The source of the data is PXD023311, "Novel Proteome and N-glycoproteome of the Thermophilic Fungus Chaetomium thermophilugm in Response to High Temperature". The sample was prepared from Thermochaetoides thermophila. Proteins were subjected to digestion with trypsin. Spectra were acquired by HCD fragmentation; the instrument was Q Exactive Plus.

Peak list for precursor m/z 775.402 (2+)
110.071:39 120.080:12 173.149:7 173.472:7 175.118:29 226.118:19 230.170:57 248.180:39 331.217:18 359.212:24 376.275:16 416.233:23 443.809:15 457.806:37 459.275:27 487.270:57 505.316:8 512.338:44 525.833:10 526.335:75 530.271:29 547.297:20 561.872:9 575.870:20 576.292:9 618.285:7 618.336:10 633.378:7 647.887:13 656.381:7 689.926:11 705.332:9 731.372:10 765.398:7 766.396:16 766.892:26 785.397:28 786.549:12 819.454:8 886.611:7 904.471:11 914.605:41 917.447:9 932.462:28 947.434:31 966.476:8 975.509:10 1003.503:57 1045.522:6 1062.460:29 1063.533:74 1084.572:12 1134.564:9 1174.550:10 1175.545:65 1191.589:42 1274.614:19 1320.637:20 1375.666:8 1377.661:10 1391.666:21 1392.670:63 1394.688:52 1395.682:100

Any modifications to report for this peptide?
The answer is yes: a TMT 6/10/11-plex tag on the N-terminus.

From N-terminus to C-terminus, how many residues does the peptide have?
Its length is 12 residues.

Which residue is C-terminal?
Residue: arginine (R).

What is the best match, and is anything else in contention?
(+229.16)-EGAPSNFAPQFR (prob. 0.99)

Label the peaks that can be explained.
120.08	Imm-F
175.12	y(1)
226.12	int. GAP
230.17	cleaved tag
331.22	a(1)
359.21	b(1)
416.23	b(2)
459.28	a(3)
487.27	b(3)
530.27	y(4)-NH3
547.30	y(4)
618.34	y(5)
765.40	y(6)
766.40	parent-H2O^2
766.89	parent-NH3^2
785.40	b(6)
904.47	a(7)
932.46	b(7)
966.48	y(8)
975.51	a(8)
1003.50	b(8)
1045.52	y(9)-H2O
1063.53	y(9)
1134.56	y(10)
1174.55	y(11)-NH3
1191.59	y(11)
Likely interfering peptide: (+229.16)-GGGGC(+57.02)LWQEK(+229.16) [z=2] - y(1) 376.28, y(2) 505.32, b(5) 618.29, y(3) 633.38, b(6) 731.37, y(4) 819.45, b(7) 917.45